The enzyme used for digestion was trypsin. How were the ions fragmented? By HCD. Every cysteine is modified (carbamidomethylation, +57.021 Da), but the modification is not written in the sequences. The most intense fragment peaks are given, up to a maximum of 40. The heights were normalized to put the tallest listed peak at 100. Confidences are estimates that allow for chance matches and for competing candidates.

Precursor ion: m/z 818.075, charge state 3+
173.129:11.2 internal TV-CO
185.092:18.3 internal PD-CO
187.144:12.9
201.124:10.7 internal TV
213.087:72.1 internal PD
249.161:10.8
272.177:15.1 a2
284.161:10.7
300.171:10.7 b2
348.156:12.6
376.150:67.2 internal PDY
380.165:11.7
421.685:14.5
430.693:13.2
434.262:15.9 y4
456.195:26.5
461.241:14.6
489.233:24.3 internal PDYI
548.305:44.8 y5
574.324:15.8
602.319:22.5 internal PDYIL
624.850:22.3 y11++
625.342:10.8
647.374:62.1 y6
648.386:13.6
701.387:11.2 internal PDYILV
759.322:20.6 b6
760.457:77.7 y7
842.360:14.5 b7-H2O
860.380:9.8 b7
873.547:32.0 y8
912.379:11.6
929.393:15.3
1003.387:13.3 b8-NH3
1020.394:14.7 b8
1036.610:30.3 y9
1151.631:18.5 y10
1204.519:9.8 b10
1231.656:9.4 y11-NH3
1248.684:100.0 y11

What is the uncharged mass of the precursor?
M = (m/z − 1.00728) × 3 = 2451.203 Da.

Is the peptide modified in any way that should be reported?
No, none.

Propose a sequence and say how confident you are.
WLNCGQTCLAPDYILVNSTVK 0.99

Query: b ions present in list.
b2, b6, b7, b8 and b10.

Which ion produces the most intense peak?
Ion y11 is the peak at m/z 1248.684: the last 11 residues (PDYILVNSTVK), charge 1+.